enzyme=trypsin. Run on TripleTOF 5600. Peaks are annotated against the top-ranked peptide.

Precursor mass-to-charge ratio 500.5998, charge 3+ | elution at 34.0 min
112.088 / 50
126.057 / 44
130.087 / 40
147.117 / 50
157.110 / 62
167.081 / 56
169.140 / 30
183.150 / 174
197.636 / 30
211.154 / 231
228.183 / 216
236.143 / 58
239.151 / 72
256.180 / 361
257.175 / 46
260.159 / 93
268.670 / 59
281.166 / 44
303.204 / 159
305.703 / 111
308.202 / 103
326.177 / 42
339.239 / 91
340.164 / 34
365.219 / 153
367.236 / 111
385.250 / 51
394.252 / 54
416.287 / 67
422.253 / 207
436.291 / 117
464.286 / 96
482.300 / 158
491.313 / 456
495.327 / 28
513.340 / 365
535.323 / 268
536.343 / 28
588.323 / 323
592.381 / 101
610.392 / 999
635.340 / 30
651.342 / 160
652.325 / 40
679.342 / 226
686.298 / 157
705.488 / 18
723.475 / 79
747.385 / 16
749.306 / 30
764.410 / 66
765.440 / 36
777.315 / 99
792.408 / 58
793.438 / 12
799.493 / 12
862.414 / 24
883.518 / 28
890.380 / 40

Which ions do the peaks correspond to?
{"303.20": "y3 +GVK", "416.29": "y4 +I", "513.34": "y5 +P", "257.18": "y5^2", "610.39": "y6 +P", "305.70": "y6^2", "723.48": "y7 +L", "883.52": "y8 +C[Carbamidomethyl]", "256.18": "b2 +RV", "777.32": "b6", "890.38": "b7 +L", "130.09": "y1-NH3", "239.15": "b2-NH3", "422.25": "b4-H3PO4", "260.16": "b5-H3PO4^2", "679.34": "b6-H3PO4", "792.41": "b7-H3PO4", "228.18": "a2", "365.22": "int(PPIG)", "367.24": "int(PIGV)", "464.29": "int(PPIGV)", "112.09": "imm R-NH3"}

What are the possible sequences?
RVPS[Phospho]PC[Carbamidomethyl]LPPIGVK
Confidence: 99%
Lower-ranked matches: none close

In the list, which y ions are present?
y3, y4, y5, y6, y7 and y8.